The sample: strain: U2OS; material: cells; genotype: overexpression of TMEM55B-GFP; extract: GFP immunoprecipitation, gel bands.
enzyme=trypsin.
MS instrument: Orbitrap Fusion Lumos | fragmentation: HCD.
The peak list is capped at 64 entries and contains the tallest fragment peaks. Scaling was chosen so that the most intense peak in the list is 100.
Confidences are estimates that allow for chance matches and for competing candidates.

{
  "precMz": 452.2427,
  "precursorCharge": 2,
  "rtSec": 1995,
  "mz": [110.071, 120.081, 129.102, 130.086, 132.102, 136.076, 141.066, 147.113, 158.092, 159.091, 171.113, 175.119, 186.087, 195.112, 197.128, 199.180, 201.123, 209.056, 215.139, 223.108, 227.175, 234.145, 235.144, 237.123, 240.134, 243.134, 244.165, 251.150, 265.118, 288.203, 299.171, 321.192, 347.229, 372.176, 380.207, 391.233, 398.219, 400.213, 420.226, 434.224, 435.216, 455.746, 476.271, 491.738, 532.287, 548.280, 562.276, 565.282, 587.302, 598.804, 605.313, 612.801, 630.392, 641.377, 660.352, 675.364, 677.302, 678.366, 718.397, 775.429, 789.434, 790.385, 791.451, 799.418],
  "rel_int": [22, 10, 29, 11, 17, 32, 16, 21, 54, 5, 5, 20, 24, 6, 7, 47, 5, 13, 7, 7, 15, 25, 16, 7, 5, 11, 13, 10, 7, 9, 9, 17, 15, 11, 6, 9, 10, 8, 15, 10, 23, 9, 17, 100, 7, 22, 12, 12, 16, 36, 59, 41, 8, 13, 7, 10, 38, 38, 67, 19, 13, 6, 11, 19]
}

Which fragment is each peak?
147.113 is y1, 234.145 is y2, 347.229 is y3, 476.271 is y4, 605.313 is y5, 718.397 is y6, 789.434 is y7, 186.087 is b2, 299.171 is b3, 129.102 is y1-18, 130.086 is y1-17, 587.302 is y5-18, 158.092 is a2, 372.176 is internal LEE

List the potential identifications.
1) NALEELSK | 0.99

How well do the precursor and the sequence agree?
The theoretical m/z is 452.2427, which gives an error of -0.1 ppm.